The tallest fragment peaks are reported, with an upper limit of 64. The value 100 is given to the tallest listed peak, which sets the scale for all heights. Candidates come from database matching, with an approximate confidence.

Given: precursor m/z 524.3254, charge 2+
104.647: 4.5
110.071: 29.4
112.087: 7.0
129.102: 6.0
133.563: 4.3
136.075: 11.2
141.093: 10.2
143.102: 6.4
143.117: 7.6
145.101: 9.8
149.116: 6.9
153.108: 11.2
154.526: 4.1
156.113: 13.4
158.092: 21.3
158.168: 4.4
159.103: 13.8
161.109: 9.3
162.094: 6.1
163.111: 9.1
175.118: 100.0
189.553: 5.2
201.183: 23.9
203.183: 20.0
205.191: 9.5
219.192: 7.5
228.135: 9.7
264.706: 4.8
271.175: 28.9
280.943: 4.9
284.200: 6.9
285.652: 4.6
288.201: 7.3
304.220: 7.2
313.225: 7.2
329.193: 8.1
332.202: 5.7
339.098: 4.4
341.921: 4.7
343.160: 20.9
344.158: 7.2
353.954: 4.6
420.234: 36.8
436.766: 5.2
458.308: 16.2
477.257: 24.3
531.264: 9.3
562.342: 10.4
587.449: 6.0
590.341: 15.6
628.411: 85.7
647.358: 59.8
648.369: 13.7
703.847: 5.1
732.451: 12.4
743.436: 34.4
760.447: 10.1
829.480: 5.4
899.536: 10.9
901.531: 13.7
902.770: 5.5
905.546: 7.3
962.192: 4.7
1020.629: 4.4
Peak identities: 175.118 (y1 +R), 288.201 (y2 +I), 458.308 (y4 +GI), 628.411 (y6 +GL), 420.234 (b1 +[+304.2054]-D), 477.257 (b2 +G), 590.341 (b3 +L), 647.358 (b4 +G), 760.447 (b5 +I), 158.092 (y1-NH3), 271.175 (y2-NH3), 562.342 (a3), 732.451 (a5), 228.135 (internal-GLG), 284.200 (internal-LGI), 112.087 (imm R-NH3), 648.369 (b4 iso1)
Match: [+304.2054]-DGLGIIR, almost certain
Formula: C39[13C]7H82N13[15N]O13 | Calculated monoisotopic mass: 1046.6391 Da | Mass error: -2.7 ppm | Observed mass: 1046.636 Da | Order taken from the database: none

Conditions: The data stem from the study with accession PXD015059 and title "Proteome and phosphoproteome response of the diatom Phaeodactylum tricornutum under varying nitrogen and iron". Sample origin: Phaeodactylum tricornutum. Sample conditions: material: cells; fraction: fraction 2. Spectra from LTQ Orbitrap Velos.